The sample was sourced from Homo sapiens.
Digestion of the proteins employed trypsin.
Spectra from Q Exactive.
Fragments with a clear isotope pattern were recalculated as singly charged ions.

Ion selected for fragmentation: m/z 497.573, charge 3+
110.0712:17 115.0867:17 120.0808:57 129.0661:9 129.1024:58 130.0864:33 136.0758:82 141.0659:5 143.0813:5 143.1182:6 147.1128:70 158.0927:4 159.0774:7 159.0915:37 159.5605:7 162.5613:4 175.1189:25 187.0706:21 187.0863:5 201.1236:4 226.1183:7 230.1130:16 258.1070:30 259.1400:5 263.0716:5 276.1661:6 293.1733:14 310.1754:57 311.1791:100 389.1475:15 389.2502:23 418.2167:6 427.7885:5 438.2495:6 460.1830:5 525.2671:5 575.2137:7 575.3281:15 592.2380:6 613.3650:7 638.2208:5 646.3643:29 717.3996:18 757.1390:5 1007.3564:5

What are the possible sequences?
[+57.0215]-AEMADQAAAWLTR - fairly high; AE[+57.0215]MADQAAAWLTR - very low

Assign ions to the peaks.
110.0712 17 unassigned
115.0867 17 unassigned
120.0808 57 unassigned
129.0661 9 b1
129.1024 58 unassigned
130.0864 33 unassigned
136.0758 82 unassigned
141.0659 5 unassigned
143.0813 5 unassigned
143.1182 6 unassigned
147.1128 70 unassigned
158.0927 4 y1-17
159.0774 7 unassigned
159.0915 37 imm. W
159.5605 7 unassigned
162.5613 4 unassigned
175.1189 25 y1
187.0706 21 unassigned
187.0863 5 unassigned
201.1236 4 unassigned
226.1183 7 unassigned
230.1130 16 a2
258.1070 30 b2
259.1400 5 y2-17
263.0716 5 unassigned
276.1661 6 y2
293.1733 14 unassigned
310.1754 57 unassigned
311.1791 100 unassigned
389.1475 15 b3
389.2502 23 y3
418.2167 6 unassigned
427.7885 5 unassigned
438.2495 6 unassigned
460.1830 5 b4
525.2671 5 unassigned
575.2137 7 b5
575.3281 15 y4
592.2380 6 unassigned
613.3650 7 unassigned
638.2208 5 unassigned
646.3643 29 y5
717.3996 18 y6
757.1390 5 unassigned
1007.3564 5 unassigned

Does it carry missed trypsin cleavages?
No missed sites.